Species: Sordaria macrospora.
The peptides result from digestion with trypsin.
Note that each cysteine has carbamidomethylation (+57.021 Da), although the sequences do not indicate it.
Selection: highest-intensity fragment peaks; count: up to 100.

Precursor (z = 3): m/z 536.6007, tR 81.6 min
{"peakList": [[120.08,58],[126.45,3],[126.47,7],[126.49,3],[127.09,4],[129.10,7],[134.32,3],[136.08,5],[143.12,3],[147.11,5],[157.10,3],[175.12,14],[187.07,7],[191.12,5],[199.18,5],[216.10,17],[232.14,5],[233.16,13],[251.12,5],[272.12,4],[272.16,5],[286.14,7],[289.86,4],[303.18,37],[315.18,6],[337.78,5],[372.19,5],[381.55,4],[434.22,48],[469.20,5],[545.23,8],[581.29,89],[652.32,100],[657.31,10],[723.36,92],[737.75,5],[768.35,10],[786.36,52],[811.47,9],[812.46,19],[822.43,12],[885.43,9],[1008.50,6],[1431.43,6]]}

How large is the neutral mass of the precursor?
That works out to 1606.780 Da: (m/z − 1.00728) × 3.

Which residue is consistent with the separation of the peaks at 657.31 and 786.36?
Delta = 129.05; match: glutamate (E) (residue mass 129.04).

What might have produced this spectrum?
SQGVDLGEVAAFMAGR (99%)

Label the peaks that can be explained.
129.10	int. GV-CO
157.10	int. GV
175.12	y1
187.07	int. GE
216.10	b2
232.14	y2
272.12	int. GVD
303.18	y3
372.19	b4
434.22	y4
469.20	b5-H2O
581.29	y5
652.32	y6
657.31	b7
723.36	y7
768.35	b8-H2O
786.36	b8
822.43	y8
885.43	b9
1008.50	y10

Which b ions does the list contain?
b2, b4, b7, b8 and b9.

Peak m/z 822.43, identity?
That peak, m/z 822.43, is y8: the last 8 residues (VAAFMAGR), charge 1+.